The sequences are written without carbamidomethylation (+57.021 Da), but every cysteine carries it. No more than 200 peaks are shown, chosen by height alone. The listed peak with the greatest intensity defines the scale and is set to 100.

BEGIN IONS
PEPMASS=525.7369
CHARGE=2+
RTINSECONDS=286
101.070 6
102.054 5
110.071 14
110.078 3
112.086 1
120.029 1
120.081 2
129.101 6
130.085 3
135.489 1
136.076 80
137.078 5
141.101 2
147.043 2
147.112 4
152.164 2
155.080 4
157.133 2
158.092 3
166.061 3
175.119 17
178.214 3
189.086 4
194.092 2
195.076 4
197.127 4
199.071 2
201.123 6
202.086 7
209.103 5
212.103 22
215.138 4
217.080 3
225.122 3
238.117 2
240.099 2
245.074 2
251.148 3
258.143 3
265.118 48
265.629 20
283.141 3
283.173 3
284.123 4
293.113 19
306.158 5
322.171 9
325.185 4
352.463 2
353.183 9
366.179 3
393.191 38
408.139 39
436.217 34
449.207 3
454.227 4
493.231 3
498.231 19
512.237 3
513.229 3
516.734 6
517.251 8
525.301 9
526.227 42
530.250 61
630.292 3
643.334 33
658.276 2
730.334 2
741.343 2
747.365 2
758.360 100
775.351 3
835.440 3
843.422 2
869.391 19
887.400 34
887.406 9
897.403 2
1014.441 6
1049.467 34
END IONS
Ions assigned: Imm-E (102.054), Imm-H (110.071), Imm-R-NH3 (112.086), Imm-Y (136.076), Imm-Y 13C (137.078), y1-NH3+ (158.092), y1+ (175.119), internal-IH (251.148), a2+ (265.118), y4++ (265.629), b2+ (293.113), y2+ (306.158), y5++ (322.171), internal-DIH (366.179), y3+ (393.191), b3+ (408.139), y4-H2O+ (512.237), y4-NH3+ (513.229), p-H2O++ (516.734), y4+ (530.250), y5+ (643.334), b5+ (658.276), y6+ (758.360), y7-H2O+ (869.391), y7+ (887.406)
Suggested sequence: YEDIHSMR
How sure: very high, 99%
Modifications: none; Elemental formula: C44H67N13O15S; Backbone bonds with an ion: 7 of 7; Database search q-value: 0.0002; Stretches of unproven order: none

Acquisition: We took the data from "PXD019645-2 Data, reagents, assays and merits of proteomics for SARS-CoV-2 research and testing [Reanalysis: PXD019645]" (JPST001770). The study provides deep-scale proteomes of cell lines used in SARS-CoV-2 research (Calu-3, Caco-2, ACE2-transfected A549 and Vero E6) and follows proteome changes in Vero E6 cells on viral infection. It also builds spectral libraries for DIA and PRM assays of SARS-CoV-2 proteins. Proteins were proteolysed with trypsin. Recorded on Orbitrap Fusion Lumos.